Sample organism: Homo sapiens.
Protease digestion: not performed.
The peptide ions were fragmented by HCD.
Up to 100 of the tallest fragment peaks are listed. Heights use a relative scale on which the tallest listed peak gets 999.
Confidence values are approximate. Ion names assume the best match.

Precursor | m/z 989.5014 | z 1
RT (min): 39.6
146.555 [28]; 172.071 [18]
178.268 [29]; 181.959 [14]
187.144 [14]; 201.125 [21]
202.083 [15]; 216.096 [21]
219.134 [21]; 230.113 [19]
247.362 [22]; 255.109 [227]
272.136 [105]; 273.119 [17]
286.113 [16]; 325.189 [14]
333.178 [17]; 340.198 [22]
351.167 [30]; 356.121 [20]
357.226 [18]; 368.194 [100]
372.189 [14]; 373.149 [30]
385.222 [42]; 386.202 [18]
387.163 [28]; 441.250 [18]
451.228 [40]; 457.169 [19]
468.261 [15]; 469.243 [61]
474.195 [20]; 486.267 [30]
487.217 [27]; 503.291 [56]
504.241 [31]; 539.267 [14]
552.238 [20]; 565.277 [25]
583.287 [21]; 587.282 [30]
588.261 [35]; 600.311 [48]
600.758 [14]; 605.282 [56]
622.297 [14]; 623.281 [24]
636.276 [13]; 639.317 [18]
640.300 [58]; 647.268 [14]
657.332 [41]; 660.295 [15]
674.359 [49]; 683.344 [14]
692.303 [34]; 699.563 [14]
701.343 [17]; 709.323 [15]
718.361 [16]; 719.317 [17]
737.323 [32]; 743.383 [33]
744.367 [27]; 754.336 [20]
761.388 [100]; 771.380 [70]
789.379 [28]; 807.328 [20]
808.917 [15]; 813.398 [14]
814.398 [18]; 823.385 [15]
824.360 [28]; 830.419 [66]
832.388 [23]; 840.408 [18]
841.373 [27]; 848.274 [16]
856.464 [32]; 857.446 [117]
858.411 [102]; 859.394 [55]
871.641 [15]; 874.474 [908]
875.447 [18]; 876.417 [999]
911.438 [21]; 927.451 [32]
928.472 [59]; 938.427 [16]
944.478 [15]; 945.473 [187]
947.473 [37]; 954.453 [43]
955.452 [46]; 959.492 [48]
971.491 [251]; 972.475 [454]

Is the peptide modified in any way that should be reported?
None.

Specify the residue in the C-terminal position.
L/I (leucine or isoleucine).

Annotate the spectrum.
{"219.134": "y2 +SL", "333.178": "y3 +N", "504.241": "y5 +NG", "605.282": "y6 +T", "874.474": "y8 +RL", "272.136": "b2 +DR", "385.222": "b3 +L", "486.267": "b4 +T", "600.311": "b5 +N", "657.332": "b6 +G", "771.380": "b7 +N", "858.411": "b8 +S", "201.125": "y2-H2O", "372.189": "y4-H2O", "487.217": "y5-NH3", "587.282": "y6-H2O", "588.261": "y6-NH3", "701.343": "y7-NH3", "856.464": "y8-H2O", "857.446": "y8-NH3", "468.261": "b4-H2O", "469.243": "b4-NH3", "583.287": "b5-NH3", "639.317": "b6-H2O", "640.300": "b6-NH3", "840.408": "b8-H2O", "841.373": "b8-NH3", "357.226": "a3", "743.383": "a7", "830.419": "a8", "971.491": "p-H2O", "972.475": "p-NH3", "172.071": "int. NG", "202.083": "int. NS", "216.096": "int. TN", "255.109": "int. TNG-H2O", "273.119": "int. TNG", "286.113": "int. NGN", "373.149": "int. NGNS", "386.202": "int. LTNG", "387.163": "int. TNGN"}

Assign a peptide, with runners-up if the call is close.
DRLTNGNSL 99%

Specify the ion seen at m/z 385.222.
The annotation at m/z 385.222 is b3, which stands for the first 3 residues (DRL), charge 1+.

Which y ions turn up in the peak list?
y2, y3, y5, y6 and y8.

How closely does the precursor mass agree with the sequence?
The m/z should be 989.5010 in theory, so the error is +0.4 ppm.